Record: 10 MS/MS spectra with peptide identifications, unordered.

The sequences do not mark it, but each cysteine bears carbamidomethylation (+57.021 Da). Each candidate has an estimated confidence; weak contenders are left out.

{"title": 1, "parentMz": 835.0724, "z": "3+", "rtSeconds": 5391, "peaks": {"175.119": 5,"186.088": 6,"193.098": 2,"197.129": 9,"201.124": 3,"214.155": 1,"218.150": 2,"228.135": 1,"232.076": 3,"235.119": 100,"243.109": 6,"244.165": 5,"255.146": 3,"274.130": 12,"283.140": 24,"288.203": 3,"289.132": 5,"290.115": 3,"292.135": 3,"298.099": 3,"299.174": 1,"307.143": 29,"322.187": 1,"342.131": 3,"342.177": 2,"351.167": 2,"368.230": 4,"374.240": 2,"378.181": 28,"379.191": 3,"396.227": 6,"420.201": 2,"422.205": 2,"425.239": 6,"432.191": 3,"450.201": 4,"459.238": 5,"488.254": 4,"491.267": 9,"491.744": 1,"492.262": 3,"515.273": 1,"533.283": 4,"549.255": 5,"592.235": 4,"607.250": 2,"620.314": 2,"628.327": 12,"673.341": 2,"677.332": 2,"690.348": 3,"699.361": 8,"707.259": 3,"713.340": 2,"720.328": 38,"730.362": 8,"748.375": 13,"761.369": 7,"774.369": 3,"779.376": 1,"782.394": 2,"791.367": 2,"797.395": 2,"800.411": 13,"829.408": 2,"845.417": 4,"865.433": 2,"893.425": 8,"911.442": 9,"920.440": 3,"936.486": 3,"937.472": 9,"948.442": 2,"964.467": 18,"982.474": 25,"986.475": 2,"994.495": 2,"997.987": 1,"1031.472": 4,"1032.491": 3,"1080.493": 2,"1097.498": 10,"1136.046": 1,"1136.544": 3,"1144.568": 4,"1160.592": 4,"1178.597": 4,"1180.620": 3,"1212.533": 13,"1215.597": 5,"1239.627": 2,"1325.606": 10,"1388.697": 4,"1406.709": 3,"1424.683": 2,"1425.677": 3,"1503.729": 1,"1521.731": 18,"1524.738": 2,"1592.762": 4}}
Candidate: HPGQISAGYAPVLDCHTAHIACK [0.99]
Chemical formula: C108H167N33O32S2; Matched intensity: 74%; Neutral mass: 2502.195 Da; Residues the ladder does not order: H1-P2, A7-G8, C22-K23
Annotated peaks: 186.088 internal GQ | 197.129 internal PV | 201.124 internal IS | 232.076 internal AC | 235.119 b2 | 274.130 b3-H2O | 283.140 internal PGQ | 289.132 y2-H2O | 290.115 y2-NH3 | 292.135 b3 | 298.099 internal CH | 299.174 internal GQI | 307.143 y2 | 322.187 internal AHI | 378.181 y3 | 396.227 internal PGQI | 420.201 b4 | 425.239 internal PVLD | 491.267 y4 | 491.744 b10 2+ | 515.273 b5-H2O | 533.283 b5 | 549.255 y9 2+ | 620.314 b6 | 628.327 y5 | 673.341 b7-H2O | 699.361 y6 | 730.362 b8-H2O | 748.375 b8 | 761.369 y13 2+ | 782.394 y7-H2O | 800.411 y7 | 829.408 parent-NH3 3+ | 893.425 b9-H2O | 911.442 b9 | 920.440 y8-NH3 | 937.472 y8 | 964.467 b10-H2O | 982.474 b10 | 997.987 b19-H2O 2+ | 1097.498 y9 | 1160.592 b12-H2O | 1178.597 b12 | 1212.533 y10 | 1325.606 y11 | 1388.697 b14-H2O | 1406.709 b14 | 1424.683 y12 | 1503.729 y13-H2O | 1521.731 y13 | 1592.762 y14

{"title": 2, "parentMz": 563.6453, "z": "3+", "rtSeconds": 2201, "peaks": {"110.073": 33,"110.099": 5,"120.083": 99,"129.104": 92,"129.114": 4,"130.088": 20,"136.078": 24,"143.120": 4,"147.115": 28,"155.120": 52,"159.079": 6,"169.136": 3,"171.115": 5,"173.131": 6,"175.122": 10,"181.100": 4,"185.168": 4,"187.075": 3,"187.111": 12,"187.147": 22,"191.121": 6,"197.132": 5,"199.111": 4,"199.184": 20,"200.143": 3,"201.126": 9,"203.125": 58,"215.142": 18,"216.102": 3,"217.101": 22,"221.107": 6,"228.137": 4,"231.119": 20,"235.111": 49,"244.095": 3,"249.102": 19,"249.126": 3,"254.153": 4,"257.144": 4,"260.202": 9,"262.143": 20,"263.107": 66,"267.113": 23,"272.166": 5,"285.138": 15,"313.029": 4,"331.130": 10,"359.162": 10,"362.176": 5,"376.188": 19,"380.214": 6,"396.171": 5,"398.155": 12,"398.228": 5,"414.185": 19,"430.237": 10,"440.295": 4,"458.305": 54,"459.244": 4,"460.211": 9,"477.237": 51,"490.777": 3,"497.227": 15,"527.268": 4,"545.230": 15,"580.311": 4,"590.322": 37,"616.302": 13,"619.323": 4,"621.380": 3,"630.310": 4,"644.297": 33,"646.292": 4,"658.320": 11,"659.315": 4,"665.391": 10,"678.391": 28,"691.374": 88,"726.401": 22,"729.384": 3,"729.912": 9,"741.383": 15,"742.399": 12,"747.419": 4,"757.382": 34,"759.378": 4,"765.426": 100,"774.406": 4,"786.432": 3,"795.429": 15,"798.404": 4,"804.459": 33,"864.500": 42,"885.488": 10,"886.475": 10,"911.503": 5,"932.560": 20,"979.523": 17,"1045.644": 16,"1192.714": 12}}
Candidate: (ac)-RSTGKANKITITNDK [0.85]
Chemical formula: C70H125N23O25; Matched intensity: 26%; Neutral mass: 1687.914 Da; Residues the ladder does not order: R1-N7
Annotated peaks: 129.104 y1-H2O | 129.114 immonium R | 130.088 y1-NH3 | 147.115 y1 | 262.143 y2 | 331.130 internal TND | 359.162 y3-NH3 | 376.188 y3 | 430.237 internal TITN | 460.211 y4-NH3 | 477.237 y4 | 590.322 y5 | 691.374 y6 | 804.459 y7 | 932.560 y8

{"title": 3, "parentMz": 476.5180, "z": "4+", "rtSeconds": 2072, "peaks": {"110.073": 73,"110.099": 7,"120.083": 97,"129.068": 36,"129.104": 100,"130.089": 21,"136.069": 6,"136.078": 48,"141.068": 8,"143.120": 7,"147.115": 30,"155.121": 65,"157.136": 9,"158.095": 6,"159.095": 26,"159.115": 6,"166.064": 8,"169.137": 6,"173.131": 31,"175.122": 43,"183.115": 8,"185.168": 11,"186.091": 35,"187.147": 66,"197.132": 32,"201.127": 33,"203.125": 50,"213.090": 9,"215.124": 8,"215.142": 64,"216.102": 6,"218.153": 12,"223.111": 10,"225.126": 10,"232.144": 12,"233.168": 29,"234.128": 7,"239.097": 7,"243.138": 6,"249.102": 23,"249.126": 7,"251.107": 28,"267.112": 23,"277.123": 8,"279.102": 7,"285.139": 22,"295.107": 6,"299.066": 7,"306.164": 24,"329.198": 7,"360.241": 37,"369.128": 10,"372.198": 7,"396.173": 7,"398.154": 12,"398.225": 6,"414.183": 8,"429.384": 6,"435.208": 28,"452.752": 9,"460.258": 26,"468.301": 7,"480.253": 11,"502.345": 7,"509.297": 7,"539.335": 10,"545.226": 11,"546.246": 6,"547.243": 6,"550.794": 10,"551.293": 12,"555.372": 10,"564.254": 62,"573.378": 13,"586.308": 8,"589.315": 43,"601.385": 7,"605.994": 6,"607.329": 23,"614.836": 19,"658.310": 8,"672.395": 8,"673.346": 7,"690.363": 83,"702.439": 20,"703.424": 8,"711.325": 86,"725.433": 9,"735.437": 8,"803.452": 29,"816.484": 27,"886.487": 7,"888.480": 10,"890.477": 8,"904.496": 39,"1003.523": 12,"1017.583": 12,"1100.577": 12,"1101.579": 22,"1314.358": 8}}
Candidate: (carb)-RSTGKANKITITNDKGR [0.90]
Chemical formula: C77H139N29O27; Matched intensity: 19%; Neutral mass: 1902.043 Da; Residues the ladder does not order: R1-G4, K5-K8
Annotated peaks: 158.095 y1-NH3 | 159.095 y4 3+ | 175.122 y1 | 186.091 b3-NH3 2+ | 223.111 b4 2+ | 232.144 y2 | 360.241 y3 | 452.752 y8 2+ | 509.297 y9 2+ | 589.315 y5 | 690.363 y6 | 803.452 y7 | 886.487 b8 | 904.496 y8 | 1017.583 y9

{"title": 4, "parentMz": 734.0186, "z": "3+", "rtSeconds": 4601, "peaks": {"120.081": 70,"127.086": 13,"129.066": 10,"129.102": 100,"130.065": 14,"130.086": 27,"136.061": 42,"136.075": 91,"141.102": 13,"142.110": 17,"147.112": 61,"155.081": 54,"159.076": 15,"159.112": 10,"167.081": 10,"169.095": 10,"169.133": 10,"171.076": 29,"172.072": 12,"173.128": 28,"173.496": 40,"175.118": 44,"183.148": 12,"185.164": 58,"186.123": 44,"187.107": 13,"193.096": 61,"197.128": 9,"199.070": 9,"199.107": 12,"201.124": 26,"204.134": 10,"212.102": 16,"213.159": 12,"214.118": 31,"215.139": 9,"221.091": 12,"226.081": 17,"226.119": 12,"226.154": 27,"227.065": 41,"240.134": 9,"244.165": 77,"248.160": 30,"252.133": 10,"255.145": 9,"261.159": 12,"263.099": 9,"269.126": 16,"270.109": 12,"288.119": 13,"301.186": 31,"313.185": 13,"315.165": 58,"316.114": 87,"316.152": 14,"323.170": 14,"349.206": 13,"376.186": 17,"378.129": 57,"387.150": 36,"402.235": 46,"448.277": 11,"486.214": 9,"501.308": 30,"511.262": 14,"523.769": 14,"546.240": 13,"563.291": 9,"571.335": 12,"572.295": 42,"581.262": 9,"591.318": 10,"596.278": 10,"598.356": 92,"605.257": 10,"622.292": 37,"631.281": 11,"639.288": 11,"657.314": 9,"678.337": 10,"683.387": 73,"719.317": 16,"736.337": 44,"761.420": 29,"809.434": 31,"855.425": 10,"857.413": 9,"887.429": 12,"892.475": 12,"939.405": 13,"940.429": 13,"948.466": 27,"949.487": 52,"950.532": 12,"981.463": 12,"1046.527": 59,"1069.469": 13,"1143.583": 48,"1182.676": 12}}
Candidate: GYTPPGAGNQNPPGMYPVTGPK [0.99]
Chemical formula: C98H146N26O30S; Matched intensity: 37%; Neutral mass: 2199.034 Da; Residues the ladder does not order: G1-Y2, T3-N11, G14-M15
Annotated peaks: 129.102 y1-H2O | 130.086 y1-NH3 | 136.075 immonium Y | 147.112 y1 | 193.096 a2 | 221.091 b2 | 226.119 internal PGA | 226.154 y2-H2O | 244.165 y2 | 252.133 internal PPG | 301.186 y3 | 323.170 internal PPGA | 402.235 y4 | 501.308 y5 | 523.769 y10 2+ | 546.240 internal PPGMY | 563.291 y11-H2O 2+ | 572.295 y11 2+ | 598.356 y6 | 761.420 y7 | 949.487 y9 | 1046.527 y10 | 1143.583 y11

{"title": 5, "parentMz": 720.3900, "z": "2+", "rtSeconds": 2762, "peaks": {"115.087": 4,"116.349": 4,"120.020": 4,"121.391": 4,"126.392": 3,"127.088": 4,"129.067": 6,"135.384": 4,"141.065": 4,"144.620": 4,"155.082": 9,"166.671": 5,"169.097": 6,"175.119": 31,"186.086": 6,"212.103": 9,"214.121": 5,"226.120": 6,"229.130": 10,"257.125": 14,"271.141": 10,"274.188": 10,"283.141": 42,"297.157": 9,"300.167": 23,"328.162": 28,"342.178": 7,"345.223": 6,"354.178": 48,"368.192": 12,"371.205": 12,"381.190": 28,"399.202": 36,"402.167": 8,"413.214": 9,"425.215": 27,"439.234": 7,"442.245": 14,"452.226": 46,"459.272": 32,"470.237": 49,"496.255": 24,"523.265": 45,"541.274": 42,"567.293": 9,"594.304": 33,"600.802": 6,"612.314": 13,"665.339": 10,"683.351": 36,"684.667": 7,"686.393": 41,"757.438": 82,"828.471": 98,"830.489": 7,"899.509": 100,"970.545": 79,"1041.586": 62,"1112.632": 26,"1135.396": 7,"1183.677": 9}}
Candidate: GAGAAAAAAAANLNAVR [0.99]
Chemical formula: C59H102N22O20; Matched intensity: 79%; Neutral mass: 1438.765 Da; Residues the ladder does not order: G1-A2, N12-L13
Annotated peaks: 129.067 b2 | 175.119 y1 | 186.086 b3 | 214.121 internal AAA | 229.130 a4 | 257.125 b4 | 271.141 internal AGAA | 274.188 y2 | 300.167 a5 | 328.162 b5 | 342.178 internal NLN | 345.223 y3 | 371.205 a6 | 381.190 b6-H2O | 399.202 b6 | 413.214 internal ANLN | 442.245 y4-NH3 | 452.226 b7-H2O | 459.272 y4 | 470.237 b7 | 523.265 b8-H2O | 541.274 b8 | 594.304 b9-H2O | 612.314 b9 | 665.339 b10-H2O | 683.351 b10 | 686.393 y6 | 757.438 y7 | 828.471 y8 | 899.509 y9 | 970.545 y10 | 1041.586 y11 | 1112.632 y12 | 1183.677 y13

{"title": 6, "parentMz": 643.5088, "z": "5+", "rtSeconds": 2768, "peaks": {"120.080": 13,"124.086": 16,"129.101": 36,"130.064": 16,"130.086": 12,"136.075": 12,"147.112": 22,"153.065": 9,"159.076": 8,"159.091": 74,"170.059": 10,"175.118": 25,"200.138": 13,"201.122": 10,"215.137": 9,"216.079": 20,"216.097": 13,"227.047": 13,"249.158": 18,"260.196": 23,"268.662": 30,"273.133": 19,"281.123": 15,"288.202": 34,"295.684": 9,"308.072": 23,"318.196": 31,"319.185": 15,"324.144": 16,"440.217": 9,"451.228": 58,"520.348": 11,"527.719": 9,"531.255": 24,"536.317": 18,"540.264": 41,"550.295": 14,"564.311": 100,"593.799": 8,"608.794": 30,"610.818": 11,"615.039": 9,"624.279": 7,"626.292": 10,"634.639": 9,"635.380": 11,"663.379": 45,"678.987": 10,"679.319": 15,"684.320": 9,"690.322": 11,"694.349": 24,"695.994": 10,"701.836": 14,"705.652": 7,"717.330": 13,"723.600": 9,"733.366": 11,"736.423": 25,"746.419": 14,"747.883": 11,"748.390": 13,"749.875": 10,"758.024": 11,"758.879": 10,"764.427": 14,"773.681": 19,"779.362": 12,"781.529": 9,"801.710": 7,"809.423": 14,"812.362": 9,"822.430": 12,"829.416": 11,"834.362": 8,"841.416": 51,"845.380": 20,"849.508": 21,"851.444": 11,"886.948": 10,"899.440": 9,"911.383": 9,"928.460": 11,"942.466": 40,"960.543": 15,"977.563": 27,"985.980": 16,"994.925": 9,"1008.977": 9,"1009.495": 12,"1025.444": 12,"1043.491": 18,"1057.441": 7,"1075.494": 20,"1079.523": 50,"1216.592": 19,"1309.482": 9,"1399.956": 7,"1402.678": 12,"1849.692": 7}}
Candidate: IEHGIITNWDDM(ox)EKIWHHTFYNELR [0.99]
Chemical formula: C146H209N39O42S; Matched intensity: 39%; Neutral mass: 3212.508 Da; Residues the ladder does not order: I1-I5, D11-M12, K14-I15, Y21-E23
Annotated peaks: 120.080 immonium F | 136.075 immonium Y | 159.091 immonium W | 175.118 y1 | 215.137 a2 | 288.202 y2 | 531.255 y8-H2O 2+ | 540.264 y8 2+ | 550.295 b5 | 608.794 y9 2+ | 663.379 b6 | 678.987 y15 3+ | 679.319 y15 3+ isotope | 694.349 y5 | 701.836 y10 2+ | 717.330 y16 3+ | 746.419 b7-H2O | 749.875 y11-NH3 2+ | 758.024 b18 3+ | 764.427 b7 | 779.362 y17 3+ | 822.430 y12 2+ | 841.416 y6 | 886.948 y13 2+ | 942.466 y7 | 1008.977 y15-H2O 2+ | 1043.491 y16-CH4SO 2+ | 1075.494 y16 2+ | 1079.523 y8 | 1216.592 y9 | 1402.678 y10

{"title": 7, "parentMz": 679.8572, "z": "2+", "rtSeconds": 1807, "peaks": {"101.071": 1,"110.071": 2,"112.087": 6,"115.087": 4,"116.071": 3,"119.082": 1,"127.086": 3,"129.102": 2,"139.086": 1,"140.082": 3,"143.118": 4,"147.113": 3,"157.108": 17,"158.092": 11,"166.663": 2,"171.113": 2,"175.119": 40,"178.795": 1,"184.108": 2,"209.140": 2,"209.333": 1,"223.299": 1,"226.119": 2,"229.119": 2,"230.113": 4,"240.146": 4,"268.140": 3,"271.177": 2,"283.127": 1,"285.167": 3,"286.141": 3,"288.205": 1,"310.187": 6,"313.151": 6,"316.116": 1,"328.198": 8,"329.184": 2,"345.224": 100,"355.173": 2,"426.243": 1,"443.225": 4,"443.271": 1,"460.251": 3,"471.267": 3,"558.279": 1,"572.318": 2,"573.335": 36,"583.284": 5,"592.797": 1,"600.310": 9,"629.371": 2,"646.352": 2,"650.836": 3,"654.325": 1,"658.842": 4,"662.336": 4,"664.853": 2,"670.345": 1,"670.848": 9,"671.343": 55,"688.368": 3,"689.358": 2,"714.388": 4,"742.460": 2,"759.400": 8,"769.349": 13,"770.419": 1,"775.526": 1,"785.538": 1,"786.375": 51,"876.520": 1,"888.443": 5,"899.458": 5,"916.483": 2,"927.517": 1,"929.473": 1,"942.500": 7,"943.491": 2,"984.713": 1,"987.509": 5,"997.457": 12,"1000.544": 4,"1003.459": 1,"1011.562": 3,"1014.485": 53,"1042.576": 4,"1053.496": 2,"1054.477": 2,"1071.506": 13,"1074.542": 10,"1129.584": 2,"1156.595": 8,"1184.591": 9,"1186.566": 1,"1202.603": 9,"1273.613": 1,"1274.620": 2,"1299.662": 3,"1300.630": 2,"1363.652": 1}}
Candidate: RQSVEADIN(deam)GLR [0.99]
Chemical formula: C55H95N19O21; Matched intensity: 81%; Neutral mass: 1357.700 Da; Residues the ladder does not order: none
Annotated peaks: 101.071 immonium Q | 112.087 immonium R-NH3 | 143.118 internal GL-CO | 157.108 y1-H2O | 158.092 y1-NH3 | 171.113 internal GL | 175.119 y1 | 229.119 internal VE | 268.140 b2-NH3 | 271.177 y2-NH3 | 285.167 b2 | 286.141 internal IN(deam)G | 288.205 y2 | 316.116 internal EAD | 328.198 y3-NH3 | 345.224 y3 | 355.173 b3-NH3 | 443.225 y4-NH3 | 443.271 a4 | 460.251 y4 | 471.267 b4 | 572.318 a5 | 573.335 y5 | 583.284 b5-NH3 | 592.797 b11 2+ | 600.310 b5 | 654.325 b6-NH3 | 670.848 parent-H2O 2+ | 671.343 b6 | 688.368 y6 | 759.400 y7 | 769.349 b7-NH3 | 786.375 b7 | 888.443 y8 | 899.458 b8 | 987.509 y9 | 997.457 b9-NH3 | 1014.485 b9 | 1053.496 b10-H2O | 1054.477 b10-NH3 | 1071.506 b10 | 1074.542 y10 | 1156.595 a11 | 1184.591 b11 | 1202.603 y11

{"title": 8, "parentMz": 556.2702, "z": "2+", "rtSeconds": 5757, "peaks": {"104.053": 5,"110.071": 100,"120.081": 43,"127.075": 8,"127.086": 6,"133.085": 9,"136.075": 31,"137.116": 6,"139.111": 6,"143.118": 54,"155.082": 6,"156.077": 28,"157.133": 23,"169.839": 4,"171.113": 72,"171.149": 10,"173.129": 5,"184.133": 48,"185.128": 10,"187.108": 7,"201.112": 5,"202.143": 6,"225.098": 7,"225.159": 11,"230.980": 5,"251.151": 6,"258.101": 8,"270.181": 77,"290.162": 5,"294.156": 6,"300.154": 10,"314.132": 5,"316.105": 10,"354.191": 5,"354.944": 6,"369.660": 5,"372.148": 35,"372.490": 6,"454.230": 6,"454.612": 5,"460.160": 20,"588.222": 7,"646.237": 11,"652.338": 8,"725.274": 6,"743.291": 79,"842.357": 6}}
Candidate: AVVVPWGSCH [0.99]
Chemical formula: C50H74N14O13S; Matched intensity: 60%; Neutral mass: 1110.526 Da; Residues the ladder does not order: A1-V2, G7-S8
Annotated peaks: 110.071 immonium H | 143.118 a2 | 156.077 y1 | 171.113 b2 | 270.181 b3 | 316.105 y2 | 372.148 y6 2+ | 460.160 y4 | 588.222 internal PWGSC | 646.237 y5 | 725.274 y6-H2O | 743.291 y6 | 842.357 y7

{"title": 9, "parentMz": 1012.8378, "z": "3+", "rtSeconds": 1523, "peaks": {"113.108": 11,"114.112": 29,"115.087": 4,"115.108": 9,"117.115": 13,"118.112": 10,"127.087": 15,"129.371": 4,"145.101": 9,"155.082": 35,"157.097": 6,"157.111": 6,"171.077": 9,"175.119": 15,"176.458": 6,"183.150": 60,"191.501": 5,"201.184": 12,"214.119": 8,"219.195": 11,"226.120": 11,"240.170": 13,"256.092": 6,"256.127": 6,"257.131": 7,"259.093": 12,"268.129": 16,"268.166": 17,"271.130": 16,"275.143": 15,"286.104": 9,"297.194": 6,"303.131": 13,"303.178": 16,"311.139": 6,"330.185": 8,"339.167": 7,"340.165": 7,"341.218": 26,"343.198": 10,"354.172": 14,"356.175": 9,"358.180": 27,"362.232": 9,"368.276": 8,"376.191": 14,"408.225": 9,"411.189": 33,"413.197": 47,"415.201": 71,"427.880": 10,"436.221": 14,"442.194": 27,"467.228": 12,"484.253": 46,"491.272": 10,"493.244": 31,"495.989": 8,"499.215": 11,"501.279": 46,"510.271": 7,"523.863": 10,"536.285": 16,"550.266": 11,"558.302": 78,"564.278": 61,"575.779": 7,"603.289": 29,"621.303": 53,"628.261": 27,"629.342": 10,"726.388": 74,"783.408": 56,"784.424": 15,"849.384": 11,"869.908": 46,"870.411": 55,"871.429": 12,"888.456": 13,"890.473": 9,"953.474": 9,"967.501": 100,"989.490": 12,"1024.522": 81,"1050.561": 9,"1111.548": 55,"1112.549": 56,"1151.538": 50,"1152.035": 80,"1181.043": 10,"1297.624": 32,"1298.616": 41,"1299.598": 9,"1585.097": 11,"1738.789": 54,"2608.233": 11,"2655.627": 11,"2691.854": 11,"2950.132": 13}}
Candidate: (carb)-RGLTGPIGPPGPAGAPGDKGESGPSGPAGPTGAR [0.85]
Chemical formula: C128H206N42O44; Matched intensity: 33%; Neutral mass: 3035.492 Da; Residues the ladder does not order: R1-G2, L3-K19, G20-E21, P24-S25, P30-T31, G32-A33
Annotated peaks: 175.119 y1 | 226.120 internal GPA | 256.127 internal TGP | 257.131 b2 | 268.166 internal GPI | 303.178 y3 | 339.167 internal PSGP | 467.228 internal PSGPAG | 484.253 y11 2+ | 501.279 y5 | 510.271 b5-H2O | 558.302 y6 | 629.342 y7 | 726.388 y8 | 783.408 y9 | 890.473 b20-NH3 2+ | 967.501 y11 | 1024.522 y12 | 1111.548 y13 | 1112.549 y26-H2O 2+ | 1297.624 y15

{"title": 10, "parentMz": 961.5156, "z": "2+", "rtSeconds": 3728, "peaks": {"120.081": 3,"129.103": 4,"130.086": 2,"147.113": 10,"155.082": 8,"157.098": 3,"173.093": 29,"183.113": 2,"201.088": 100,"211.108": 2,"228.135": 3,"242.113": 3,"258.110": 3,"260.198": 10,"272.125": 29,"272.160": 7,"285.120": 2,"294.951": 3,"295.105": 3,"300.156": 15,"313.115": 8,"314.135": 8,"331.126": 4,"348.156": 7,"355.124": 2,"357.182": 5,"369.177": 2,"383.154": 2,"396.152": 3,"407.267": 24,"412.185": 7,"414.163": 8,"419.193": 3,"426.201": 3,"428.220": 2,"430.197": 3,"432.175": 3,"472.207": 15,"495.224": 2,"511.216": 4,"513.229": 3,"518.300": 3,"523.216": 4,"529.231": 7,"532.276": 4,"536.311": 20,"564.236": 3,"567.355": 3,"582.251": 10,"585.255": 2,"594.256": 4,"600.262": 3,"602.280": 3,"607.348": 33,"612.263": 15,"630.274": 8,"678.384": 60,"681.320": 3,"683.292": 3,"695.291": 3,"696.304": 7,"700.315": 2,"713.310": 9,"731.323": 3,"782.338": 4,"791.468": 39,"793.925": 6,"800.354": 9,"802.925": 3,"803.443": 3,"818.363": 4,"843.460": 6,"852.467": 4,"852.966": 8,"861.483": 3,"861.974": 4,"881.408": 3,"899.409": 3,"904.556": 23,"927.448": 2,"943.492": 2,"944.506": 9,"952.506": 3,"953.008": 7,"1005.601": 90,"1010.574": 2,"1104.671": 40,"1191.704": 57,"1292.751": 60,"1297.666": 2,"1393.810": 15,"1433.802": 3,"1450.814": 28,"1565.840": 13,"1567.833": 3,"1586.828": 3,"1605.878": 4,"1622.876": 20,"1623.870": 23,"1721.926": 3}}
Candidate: AEVGDGTTSVTLLAAEFLK [0.99]
Chemical formula: C85H140N20O30; Matched intensity: 83%; Neutral mass: 1921.017 Da; Residues the ladder does not order: A1-E2
Annotated peaks: 120.081 immonium F | 129.103 y1-H2O | 130.086 y1-NH3 | 147.113 y1 | 157.098 internal VG | 173.093 a2 | 201.088 b2 | 260.198 y2 | 272.125 internal VGD | 272.160 a3 | 300.156 b3 | 331.126 internal GDGT | 348.156 internal AEF | 357.182 b4 | 407.267 y3 | 419.193 internal AAEF | 472.207 b5 | 511.216 b6-H2O | 518.300 y4-H2O | 529.231 b6 | 536.311 y4 | 602.280 a7 | 607.348 y5 | 612.263 b7-H2O | 630.274 b7 | 678.384 y6 | 713.310 b8-H2O | 731.323 b8 | 791.468 y7 | 800.354 b9-H2O | 802.925 y16-H2O 2+ | 818.363 b9 | 852.467 y17-H2O 2+ | 852.966 y17-NH3 2+ | 861.483 y17 2+ | 899.409 b10-H2O | 904.556 y8 | 952.506 parent-H2O 2+ | 953.008 parent-NH3 2+ | 1005.601 y9 | 1104.671 y10 | 1191.704 y11 | 1292.751 y12 | 1297.666 b14-H2O | 1393.810 y13 | 1433.802 y14-NH3 | 1450.814 y14 | 1565.840 y15 | 1622.876 y16 | 1623.870 y16 isotope | 1721.926 y17

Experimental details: Sample source (organism): Homo sapiens. Peptide fragmentation: HCD.